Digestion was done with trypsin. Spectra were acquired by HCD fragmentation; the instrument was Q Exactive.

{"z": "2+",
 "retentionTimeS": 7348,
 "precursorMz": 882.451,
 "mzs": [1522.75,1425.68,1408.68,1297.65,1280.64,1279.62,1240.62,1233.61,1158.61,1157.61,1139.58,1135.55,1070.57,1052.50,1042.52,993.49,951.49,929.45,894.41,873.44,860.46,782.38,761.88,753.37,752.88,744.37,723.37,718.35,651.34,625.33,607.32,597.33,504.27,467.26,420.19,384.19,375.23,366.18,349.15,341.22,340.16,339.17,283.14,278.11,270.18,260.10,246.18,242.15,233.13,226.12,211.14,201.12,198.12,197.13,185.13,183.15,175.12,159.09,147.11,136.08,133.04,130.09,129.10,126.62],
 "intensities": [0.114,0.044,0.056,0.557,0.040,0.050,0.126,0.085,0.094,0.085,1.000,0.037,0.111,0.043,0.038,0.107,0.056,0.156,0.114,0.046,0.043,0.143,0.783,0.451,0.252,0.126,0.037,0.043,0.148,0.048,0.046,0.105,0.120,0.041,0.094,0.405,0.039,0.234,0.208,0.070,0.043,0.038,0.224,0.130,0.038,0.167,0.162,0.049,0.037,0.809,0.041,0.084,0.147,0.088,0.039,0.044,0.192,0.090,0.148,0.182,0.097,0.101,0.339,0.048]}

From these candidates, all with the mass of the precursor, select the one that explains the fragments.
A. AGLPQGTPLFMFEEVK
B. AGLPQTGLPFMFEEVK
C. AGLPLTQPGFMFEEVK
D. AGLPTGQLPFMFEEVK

AGLPQGTPLFMFEEVK, candidate A.

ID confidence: 90%
Peak annotations: [(147.11, "y1"), (246.18, "y2"), (375.23, "y3"), (504.27, "y4"), (651.34, "y5"), (782.38, "y6"), (929.45, "y7"), (1042.52, "y8"), (1139.58, "y9"), (1240.62, "y10"), (1297.65, "y11"), (1522.75, "y13"), (761.88, "y13++"), (242.15, "b3"), (467.26, "b5"), (625.33, "b7"), (129.10, "y1-H2O"), (130.09, "y1-NH3"), (1279.62, "y11-H2O"), (1280.64, "y11-NH3"), (1408.68, "y12-NH3"), (752.88, "y13-H2O++"), (753.37, "y13-NH3++"), (607.32, "b7-H2O"), (597.33, "a7"), (873.44, "precursor-H2O++"), (183.15, "LP-CO internal"), (198.12, "PQ-CO internal"), (211.14, "LP internal"), (226.12, "PQ internal"), (283.14, "PQG internal"), (384.19, "PQGT internal")]